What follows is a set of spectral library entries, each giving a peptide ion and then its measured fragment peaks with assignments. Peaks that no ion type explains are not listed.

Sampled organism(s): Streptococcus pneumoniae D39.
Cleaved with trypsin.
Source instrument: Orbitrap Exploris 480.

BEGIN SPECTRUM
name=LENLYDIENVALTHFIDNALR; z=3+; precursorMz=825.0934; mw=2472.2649
m/z	Relative intensity (%)	label
175.120	18	y1
200.139	42	int(NL-CO)
201.123	11	int(DI-CO)
215.139	68	a2
226.082	10	int(EN-H2O)
228.135	21	int(NL)
229.118	7	int(DI)
243.134	65	b2
244.093	18	int(EN)
285.158	7	int(NVA)
339.165	11	b3-H2O
357.176	93	b3
391.200	9	int(NLY)
392.183	7	int(LYD)
442.264	18	a4
470.261	12	b4
472.203	9	int(DIEN)
473.282	44	y4
493.262	13	y8 2+
506.225	7	int(NLYD)
571.276	11	y5-NH3
588.305	25	y5
635.852	15	y11 2+
685.390	7	y12 2+
701.395	24	y6
742.405	24	y13 2+
797.920	11	y14-H2O 2+
806.927	26	y14 2+
848.462	47	y7
863.468	20	y15 2+
863.964	26	y15 2+ M+1
912.467	9	y16-NH3 2+
920.986	37	y16 2+
985.524	60	y8
993.520	7	y17-H2O 2+
994.007	17	y17-NH3 2+
1002.514	59	y17 2+
1086.569	90	y9
1116.077	10	y19 2+
1182.616	7	y10-NH3
1199.646	57	y10
1270.685	100	y11
1369.760	17	y12
1483.802	16	y13
1612.863	12	y14
END SPECTRUM
Confidence: very strong

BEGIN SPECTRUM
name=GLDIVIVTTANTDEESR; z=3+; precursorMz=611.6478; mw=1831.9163
m/z	Relative intensity (%)	label
171.113	79	b2
185.165	44	int(IV-CO)
213.160	56	int(IV)
229.118	54	int(LD)
286.142	100	b3
328.188	69	int(DIV)
399.224	56	b4
520.237	61	y4
635.261	51	y5
736.318	60	y6
850.361	95	y7
921.401	82	y8
1123.487	87	y10
END SPECTRUM
Confidence: very strong

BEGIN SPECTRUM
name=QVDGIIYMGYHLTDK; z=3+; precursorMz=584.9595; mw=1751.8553
m/z	Relative intensity (%)	label
200.140	38	a2
211.109	21	b2-NH3
286.139	28	int(DGI)
326.133	14	b3-NH3
358.153	22	int(GYH)
363.189	14	y3
383.158	32	b4-NH3
476.273	19	y4
482.732	17	y8 2+
495.255	40	b5-H2O
564.264	34	y9 2+
608.343	38	b6-H2O
613.334	26	y5
776.398	15	y6
833.410	100	y7
964.468	82	y8
1127.528	43	y9
END SPECTRUM
Confidence: very strong

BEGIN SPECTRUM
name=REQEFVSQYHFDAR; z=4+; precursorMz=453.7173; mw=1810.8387
m/z	Relative intensity (%)	label
175.118	10	y1
216.097	27	int(SQ)
246.156	74	y2
286.152	16	b2
323.159	13	y5 2+
361.183	10	y3
386.209	7	a3
400.161	7	int(HFD)
404.690	11	y6 2+
414.208	39	b3
459.711	6	y7-H2O 2+
460.208	9	y7-NH3 2+
468.723	5	y7 2+
503.230	6	y8-H2O 2+
508.254	27	y4
512.235	49	y8 2+
515.259	32	a4
526.227	12	b4-NH3
543.252	100	b4
561.769	19	y9 2+
645.307	51	y5
662.322	12	a5
690.318	34	b5
808.375	37	y6
1023.467	11	y8
END SPECTRUM
Confidence: very strong